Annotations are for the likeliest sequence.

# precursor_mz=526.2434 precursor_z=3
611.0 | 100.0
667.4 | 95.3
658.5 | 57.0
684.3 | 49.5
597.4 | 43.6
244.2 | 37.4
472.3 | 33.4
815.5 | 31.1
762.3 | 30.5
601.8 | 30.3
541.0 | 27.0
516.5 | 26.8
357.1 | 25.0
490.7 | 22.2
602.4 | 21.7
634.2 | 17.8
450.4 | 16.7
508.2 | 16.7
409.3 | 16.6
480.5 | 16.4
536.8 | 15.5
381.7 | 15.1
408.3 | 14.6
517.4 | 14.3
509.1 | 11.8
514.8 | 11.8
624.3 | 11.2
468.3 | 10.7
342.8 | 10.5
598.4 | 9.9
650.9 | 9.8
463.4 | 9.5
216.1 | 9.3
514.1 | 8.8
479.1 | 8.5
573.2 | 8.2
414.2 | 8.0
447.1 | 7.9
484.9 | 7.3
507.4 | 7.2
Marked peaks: 450.4 (y4), 597.4 (y5 +F), 684.3 (y6 +S), 342.8 (y6^2), 815.5 (y7 +M), 408.3 (y7^2), 472.3 (y8^2 +Q), 611.0 (y11^2 +GGY), 667.4 (y12^2 +L), 244.2 (b2 +GW), 357.1 (b3 +L), 414.2 (b4 +G), 634.2 (b6 +GY), 762.3 (b7 +Q), 381.7 (b7^2), 447.1 (b8^2 +M), 490.7 (b9^2 +S), 216.1 (a2 or y2-18), 598.4 (y5 M+1)
Proposed peptide: GWLGGYQMSFDTSK
Reliability: very strong, 99%
Modified residues: none | Mass error: +3.5 ppm | Intensity explained: 62% | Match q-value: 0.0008 | Precursor neutral mass: 1575.708 Da

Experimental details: The sample was prepared from Magallana gigas. Experimental condition: material: gill mitochondria. Protein cleavage by trypsin. Frag. method: CID. Low-resolution MS/MS; allow 0.5 m/z on fragment masses.